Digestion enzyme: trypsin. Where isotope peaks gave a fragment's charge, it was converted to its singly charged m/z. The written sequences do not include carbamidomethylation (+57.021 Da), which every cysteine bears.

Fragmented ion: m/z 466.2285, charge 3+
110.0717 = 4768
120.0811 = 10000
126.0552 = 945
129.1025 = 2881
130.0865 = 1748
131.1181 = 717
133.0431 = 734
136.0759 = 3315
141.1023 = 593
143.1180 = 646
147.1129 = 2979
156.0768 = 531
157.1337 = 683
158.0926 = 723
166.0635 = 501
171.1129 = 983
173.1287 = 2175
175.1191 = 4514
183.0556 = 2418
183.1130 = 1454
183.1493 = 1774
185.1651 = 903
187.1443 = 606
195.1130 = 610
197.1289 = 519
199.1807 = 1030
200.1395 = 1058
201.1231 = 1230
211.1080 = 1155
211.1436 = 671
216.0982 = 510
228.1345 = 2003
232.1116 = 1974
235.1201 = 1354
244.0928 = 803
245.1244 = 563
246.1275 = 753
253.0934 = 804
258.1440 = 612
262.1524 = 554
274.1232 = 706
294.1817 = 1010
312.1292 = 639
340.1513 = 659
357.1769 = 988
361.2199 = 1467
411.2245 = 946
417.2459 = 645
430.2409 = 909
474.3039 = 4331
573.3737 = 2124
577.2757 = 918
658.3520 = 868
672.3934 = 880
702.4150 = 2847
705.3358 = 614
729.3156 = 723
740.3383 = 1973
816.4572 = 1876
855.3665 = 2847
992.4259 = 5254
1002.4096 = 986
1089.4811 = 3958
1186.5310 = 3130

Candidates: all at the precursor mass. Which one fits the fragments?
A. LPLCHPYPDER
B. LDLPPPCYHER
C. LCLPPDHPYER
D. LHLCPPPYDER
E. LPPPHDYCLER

E. b and y ions with a match: 4 for A, 1 for B, 2 for C, 2 for D and 9 for E.

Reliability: 99%
Ions assigned:
110.0717	Imm-H
133.0431	Imm-C(cam)
136.0759	Imm-Y
158.0926	y1-17
175.1191	y1
183.1493	a2
211.1436	b2
417.2459	y3
577.2757	y4
740.3383	y5
855.3665	y6
992.4259	y7
1089.4811	y8
1186.5310	y9